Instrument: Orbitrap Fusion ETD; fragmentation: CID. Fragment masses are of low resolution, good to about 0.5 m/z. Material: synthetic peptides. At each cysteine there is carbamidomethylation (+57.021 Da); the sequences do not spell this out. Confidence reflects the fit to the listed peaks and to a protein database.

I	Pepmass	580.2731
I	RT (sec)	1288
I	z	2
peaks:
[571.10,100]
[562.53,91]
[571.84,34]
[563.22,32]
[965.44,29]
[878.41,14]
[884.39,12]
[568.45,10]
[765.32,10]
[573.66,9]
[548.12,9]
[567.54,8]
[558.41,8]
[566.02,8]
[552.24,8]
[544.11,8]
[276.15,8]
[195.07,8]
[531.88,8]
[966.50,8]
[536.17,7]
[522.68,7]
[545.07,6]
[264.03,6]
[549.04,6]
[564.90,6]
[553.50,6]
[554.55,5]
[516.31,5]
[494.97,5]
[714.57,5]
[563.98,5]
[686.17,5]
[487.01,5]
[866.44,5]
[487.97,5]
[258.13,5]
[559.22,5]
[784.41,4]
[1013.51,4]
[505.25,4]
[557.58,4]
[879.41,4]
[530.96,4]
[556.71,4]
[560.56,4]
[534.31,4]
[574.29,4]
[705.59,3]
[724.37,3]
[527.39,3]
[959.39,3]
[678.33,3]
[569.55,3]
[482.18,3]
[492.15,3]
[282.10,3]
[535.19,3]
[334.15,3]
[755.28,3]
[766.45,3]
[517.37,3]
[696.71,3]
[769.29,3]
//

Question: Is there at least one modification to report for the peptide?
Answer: No, none to report.

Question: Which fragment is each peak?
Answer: 276.15 -> y2, 492.15 -> y4, 678.33 -> y5, 765.32 -> y6, 878.41 -> y7, 965.44 -> y8, 195.07 -> b2, 282.10 -> b3, 482.18 -> b5, 769.29 -> b7, 884.39 -> b8, 1013.51 -> b9, 258.13 -> y2-H2O, 264.03 -> b3-H2O, 866.44 -> b8-H2O, 571.10 -> precursor-H2O++, 766.45 -> y6 13C, 879.41 -> y7 13C, 966.50 -> y8 13C

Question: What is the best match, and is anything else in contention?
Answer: GHSLSWTDEK
Probability correct: 99%
Other candidates: none

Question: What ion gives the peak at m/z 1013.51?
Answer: What appears at m/z 1013.51 is b9, namely the first 9 residues (GHSLSWTDE), charge 1+.